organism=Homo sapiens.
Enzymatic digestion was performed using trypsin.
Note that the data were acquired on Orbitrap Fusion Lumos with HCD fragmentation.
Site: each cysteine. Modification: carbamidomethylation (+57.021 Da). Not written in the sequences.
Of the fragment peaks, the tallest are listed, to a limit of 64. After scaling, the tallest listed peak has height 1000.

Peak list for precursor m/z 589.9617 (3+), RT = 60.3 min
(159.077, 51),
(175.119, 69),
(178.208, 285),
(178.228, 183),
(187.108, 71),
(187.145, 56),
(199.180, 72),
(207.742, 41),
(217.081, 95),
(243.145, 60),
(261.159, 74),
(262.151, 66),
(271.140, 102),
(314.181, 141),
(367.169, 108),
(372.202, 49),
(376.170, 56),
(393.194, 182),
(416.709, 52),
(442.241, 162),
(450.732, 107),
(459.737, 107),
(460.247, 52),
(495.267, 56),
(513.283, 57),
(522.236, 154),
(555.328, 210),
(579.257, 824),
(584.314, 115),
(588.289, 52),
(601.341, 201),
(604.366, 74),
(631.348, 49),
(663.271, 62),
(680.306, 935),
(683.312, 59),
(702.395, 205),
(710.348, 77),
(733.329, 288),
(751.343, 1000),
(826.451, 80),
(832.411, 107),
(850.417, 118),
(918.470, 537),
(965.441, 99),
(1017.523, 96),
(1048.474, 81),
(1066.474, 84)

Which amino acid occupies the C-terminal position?
Arginine, symbol R.

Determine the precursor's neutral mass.
Neutral mass = 3 × (m/z − 1.00728) = 1766.863 Da.

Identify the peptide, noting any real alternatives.
AK[GG]QLFTDVATGEMSR, probability 0.99

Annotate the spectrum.
int. TG 159.077
y(1) 175.119
int. TD 217.081
int. LF 261.159
y(2) 262.151
b(2) 314.181
y(7)-H2O^2 367.169
y(7)^2 376.170
y(3) 393.194
y(8)-H2O^2 416.709
b(3) 442.241
b(7)-H2O^2 450.732
b(7)^2 459.737
y(4) 522.236
b(4) 555.328
y(5) 579.257
y(6)-NH3 663.271
y(6) 680.306
b(5) 702.395
y(7)-H2O 733.329
y(7) 751.343
y(8)-H2O 832.411
y(8) 850.417
b(7) 918.470
y(9) 965.441
b(8) 1017.523
y(10)-H2O 1048.474
y(10) 1066.474

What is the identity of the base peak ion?
Peak at m/z 751.343, assigned y(7): the last 7 residues (ATGEMSR), charge 1+.

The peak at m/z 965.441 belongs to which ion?
m/z 965.441, ion y(9), the last 9 residues (DVATGEMSR), charge 1+.

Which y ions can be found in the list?
y1, y2, y3, y4, y5, y6, y7, y8, y9 and y10.

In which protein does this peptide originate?
Tetratricopeptide repeat protein 27 (TTC27, Q6P3X3), residues 802 to 816.